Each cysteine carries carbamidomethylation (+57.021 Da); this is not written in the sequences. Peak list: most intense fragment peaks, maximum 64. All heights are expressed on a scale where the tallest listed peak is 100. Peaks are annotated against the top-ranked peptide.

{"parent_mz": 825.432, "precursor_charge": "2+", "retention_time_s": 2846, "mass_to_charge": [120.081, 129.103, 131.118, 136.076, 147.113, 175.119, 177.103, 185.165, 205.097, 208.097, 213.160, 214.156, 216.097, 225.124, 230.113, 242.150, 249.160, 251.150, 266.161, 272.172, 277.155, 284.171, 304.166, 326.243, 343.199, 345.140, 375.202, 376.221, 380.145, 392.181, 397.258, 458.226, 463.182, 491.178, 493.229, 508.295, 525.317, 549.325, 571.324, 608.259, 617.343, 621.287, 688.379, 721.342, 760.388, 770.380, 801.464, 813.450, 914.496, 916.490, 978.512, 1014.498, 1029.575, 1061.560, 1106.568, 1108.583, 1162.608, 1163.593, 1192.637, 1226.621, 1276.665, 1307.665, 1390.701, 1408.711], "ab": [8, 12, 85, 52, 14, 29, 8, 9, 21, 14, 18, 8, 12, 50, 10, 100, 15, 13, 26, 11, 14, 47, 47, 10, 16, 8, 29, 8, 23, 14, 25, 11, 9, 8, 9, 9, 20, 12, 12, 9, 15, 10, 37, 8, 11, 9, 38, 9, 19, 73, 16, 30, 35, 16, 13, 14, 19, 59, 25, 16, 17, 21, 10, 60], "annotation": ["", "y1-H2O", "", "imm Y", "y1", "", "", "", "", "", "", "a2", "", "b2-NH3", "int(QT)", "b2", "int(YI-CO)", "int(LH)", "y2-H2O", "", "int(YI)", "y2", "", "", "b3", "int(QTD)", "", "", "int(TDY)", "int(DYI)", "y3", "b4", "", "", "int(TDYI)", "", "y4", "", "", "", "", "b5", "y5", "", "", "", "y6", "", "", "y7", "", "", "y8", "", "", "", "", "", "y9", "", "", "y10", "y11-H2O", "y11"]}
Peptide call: LQTDYIDLYQLHK, 0.99
Modified residues: none; Elemental formula: C76H116N18O23; Monoisotopic mass: 1648.8461 Da; Matched intensity: 55%; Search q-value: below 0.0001; Protein: Oxidoreductase (FRAAL0954, Q0RS45); Residues: 136-148; Protein's organism: Frankia alni; Order not fixed by the main ion series: L1-Q2
Probably co-isolated: GFVAIGGASDQVTTSLK, 2+, precursor 825.94. Ions: 205.097 -> b2 | 304.166 -> b3 | 375.202 -> b4 | 549.325 -> y5 | 978.512 -> y9 | 1106.568 -> y11 | 1163.593 -> y12

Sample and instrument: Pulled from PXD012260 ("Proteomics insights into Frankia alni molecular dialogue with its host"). Origin (species): Frankia alni ACN14a. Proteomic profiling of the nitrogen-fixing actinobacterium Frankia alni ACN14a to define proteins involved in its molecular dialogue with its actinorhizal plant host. The sample: strain: ACN14a. The protease here was trypsin. The peptides were measured on Q Exactive.